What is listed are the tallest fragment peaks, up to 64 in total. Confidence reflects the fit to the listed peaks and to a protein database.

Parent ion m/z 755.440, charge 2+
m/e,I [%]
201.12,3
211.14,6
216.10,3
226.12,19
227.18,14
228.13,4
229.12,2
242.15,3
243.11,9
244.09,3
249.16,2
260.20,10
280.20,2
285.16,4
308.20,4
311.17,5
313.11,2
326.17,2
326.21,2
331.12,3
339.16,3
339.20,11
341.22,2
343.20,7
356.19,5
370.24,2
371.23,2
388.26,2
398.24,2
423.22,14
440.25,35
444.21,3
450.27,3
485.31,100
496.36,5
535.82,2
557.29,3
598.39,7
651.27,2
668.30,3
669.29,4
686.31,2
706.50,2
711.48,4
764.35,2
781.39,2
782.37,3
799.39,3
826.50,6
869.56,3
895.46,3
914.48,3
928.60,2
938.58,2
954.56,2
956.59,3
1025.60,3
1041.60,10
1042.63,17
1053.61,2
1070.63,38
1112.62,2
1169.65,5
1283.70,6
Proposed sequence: ILNGASQDLIPQLK
Confidence: very high, 99%
Elemental formula: C67H116N18O21 | Theoretical neutral mass: 1508.8562 Da | Backbone bonds with an ion: 11 of 13 | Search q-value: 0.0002 | Source protein: Catechol O-methyltransferase (Comt, P22734) | Residues: 157-170 | Cleavage: one end was not made by the enzyme | Order not fixed by the main ion series: L13-K14
Assigned peaks: y2 (260.20), y3 (388.26), y4 (485.31), y5 (598.39), y6 (711.48), y7 (826.50), y8 (954.56), y9 (1041.60), y10 (1112.62), y11 (1169.65), y12 (1283.70), b3 (341.22), b4 (398.24), b8 (799.39), y3-NH3 (371.23), b8-H2O (781.39), b8-NH3 (782.37), b9-NH3 (895.46), GAS internal (216.10), NGA internal (243.11), SQDL internal (444.21)

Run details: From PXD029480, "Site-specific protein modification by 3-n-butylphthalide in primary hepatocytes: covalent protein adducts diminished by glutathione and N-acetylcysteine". The analysed material came from Rattus norvegicus. Digest: trypsin. The mass spectrometer was Q Exactive HF-X.